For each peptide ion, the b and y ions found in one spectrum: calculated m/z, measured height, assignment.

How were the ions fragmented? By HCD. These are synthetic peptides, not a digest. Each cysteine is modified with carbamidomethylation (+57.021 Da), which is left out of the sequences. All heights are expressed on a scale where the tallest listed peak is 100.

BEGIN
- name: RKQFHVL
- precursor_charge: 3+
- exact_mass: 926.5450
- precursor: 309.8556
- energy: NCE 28
132.102|18.99 "y1";
143.105|1.00 "b2(2+)";
207.135|1.00 "b3(2+)";
231.170|3.00 "y2";
285.203|9.00 "b2";
349.198|100.00 "b5(2+)";
368.229|2.00 "y3";
398.732|7.00 "b6(2+)";
413.262|2.00 "b3";
515.298|2.00 "y4";
560.330|4.00 "b4";
697.389|7.00 "b5"
END

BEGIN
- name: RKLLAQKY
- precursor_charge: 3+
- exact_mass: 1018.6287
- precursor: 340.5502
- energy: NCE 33
143.105|4.00 "b2(2+)";
182.081|37.01 "y1";
199.647|23.00 "b3(2+)";
256.189|5.00 "b4(2+)";
285.203|100.00 "b2";
310.176|91.99 "y2";
398.287|52.98 "b3";
438.235|8.00 "y3";
509.272|20.00 "y4";
511.371|22.00 "b4";
582.409|24.00 "b5";
710.467|23.00 "b6"
END

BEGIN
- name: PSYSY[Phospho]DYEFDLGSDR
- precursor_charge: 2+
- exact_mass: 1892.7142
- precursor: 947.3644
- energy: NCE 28
175.119|30.00 "y1";
185.092|41.99 "b2";
348.155|28.00 "b3";
434.199|56.01 "y4";
435.187|15.00 "b4";
547.283|100.00 "y5";
662.310|50.98 "y6";
793.244|46.00 "b6";
809.379|74.02 "y7";
855.322|15.00 "y13(2+)";
938.421|83.01 "y8";
1101.485|56.98 "y9";
1216.512|60.99 "y10";
1347.445|12.00 "b10";
1459.541|41.99 "y11";
1460.529|35.01 "b11";
1546.573|48.00 "y12";
1709.637|11.00 "y13"
END

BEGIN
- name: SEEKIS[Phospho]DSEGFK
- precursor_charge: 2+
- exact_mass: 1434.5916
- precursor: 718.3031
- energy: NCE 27
147.113|52.98 "y1";
217.082|70.02 "b2";
294.181|20.00 "y2";
346.124|52.00 "b3";
351.203|66.99 "y3";
474.219|32.01 "b4";
480.245|17.00 "y4";
545.744|60.99 "y9(2+)";
567.277|89.01 "y5";
587.304|75.00 "b5";
610.266|100.00 "y10(2+)";
682.304|37.99 "y6";
849.303|77.98 "y7";
869.329|27.00 "b7";
962.387|27.00 "y8";
1085.403|10.00 "b9";
1090.482|26.00 "y9";
1219.524|20.00 "y10";
1289.493|18.99 "b11"
END